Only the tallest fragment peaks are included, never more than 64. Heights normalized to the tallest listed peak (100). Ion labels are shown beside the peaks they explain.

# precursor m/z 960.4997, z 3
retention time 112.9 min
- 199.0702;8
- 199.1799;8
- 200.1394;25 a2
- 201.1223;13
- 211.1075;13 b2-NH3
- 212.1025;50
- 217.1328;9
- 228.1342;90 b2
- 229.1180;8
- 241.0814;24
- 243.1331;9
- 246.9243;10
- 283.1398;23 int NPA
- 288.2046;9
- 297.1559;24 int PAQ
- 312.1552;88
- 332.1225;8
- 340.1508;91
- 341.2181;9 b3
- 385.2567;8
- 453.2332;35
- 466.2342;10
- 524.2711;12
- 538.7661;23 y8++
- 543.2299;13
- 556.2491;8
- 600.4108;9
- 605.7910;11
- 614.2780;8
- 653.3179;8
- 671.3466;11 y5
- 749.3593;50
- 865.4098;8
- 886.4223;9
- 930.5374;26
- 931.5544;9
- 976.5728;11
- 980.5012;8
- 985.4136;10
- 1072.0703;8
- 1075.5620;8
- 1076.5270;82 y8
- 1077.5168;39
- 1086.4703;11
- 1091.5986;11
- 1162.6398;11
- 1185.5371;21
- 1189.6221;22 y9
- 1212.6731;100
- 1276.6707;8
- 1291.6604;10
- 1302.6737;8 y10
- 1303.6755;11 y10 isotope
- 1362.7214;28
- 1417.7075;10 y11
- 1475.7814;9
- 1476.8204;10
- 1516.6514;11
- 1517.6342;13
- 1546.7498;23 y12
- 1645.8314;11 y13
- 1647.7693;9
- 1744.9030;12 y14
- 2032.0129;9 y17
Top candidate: LNIPNPAQTSVVVEDLLPNH(cam)SYVFR (confidence 0.40); else another sequence or form (confidence 0.60)
Observed mass: 2878.477 Da

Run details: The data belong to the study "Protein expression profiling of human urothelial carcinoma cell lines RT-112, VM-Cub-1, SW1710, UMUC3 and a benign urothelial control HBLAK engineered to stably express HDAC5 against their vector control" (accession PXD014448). Species sampled: Homo sapiens. Sample conditions: strain: VM-CUB-1; material: cultured cells; genotype: empty vector control; health: urothelial carcinoma; medium: DMEM GlutaMAX with 10% fetal calf serum. Proteolysis was carried out with trypsin. Data were collected with HCD fragmentation on Q Exactive.